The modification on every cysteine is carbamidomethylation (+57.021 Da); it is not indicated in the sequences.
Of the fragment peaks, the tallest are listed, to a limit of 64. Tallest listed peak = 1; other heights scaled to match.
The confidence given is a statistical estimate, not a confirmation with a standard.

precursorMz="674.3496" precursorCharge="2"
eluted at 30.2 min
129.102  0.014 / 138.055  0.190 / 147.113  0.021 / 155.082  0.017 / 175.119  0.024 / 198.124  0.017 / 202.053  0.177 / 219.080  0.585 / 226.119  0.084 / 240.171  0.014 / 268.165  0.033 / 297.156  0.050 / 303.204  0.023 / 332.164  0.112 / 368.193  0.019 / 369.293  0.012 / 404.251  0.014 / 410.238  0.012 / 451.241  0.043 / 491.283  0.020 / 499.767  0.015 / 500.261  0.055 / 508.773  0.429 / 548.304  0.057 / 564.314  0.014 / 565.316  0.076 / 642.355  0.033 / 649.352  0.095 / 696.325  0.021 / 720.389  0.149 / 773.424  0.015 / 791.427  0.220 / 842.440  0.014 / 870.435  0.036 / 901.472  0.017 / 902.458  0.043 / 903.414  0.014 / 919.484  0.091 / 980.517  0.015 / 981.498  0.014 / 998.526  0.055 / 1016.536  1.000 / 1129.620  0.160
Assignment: AM(ox)LPQAATGSTGVK (99%)
Molecular formula: C56H98N16O20S
Cleavages seen: 11 of 13
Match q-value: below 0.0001
Peak identities: y1-H2O 129.102, y1 147.113, b2-CH4SO 155.082, PQ-CO internal 198.124, b2 219.080, PQ internal 226.119, b3-CH4SO 268.165, PQA internal 297.156, y3 303.204, b3 332.164, PQAA internal 368.193, y4 404.251, LPQA internal 410.238, y10-H2O(2+) 451.241, y5 491.283, y11-H2O(2+) 499.767, y11-NH3(2+) 500.261, y11(2+) 508.773, y6 548.304, b6-CH4SO 564.314, y12(2+) 565.316, precursor-CH4SO(2+) 642.355, y7 649.352, y8 720.389, y9 791.427, y10-H2O 901.472, y10-NH3 902.458, y10 919.484, b11-CH4SO 981.498, y11-H2O 998.526, y11 1016.536, y12 1129.620

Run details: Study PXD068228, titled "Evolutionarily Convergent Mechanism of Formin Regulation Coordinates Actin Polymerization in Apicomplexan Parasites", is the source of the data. The origin of the sample is Toxoplasma gondii ME49. Sample conditions: strain: ME49; extract: in-gel tryptic digest. The digesting enzyme was trypsin. Instrument = Orbitrap Eclipse.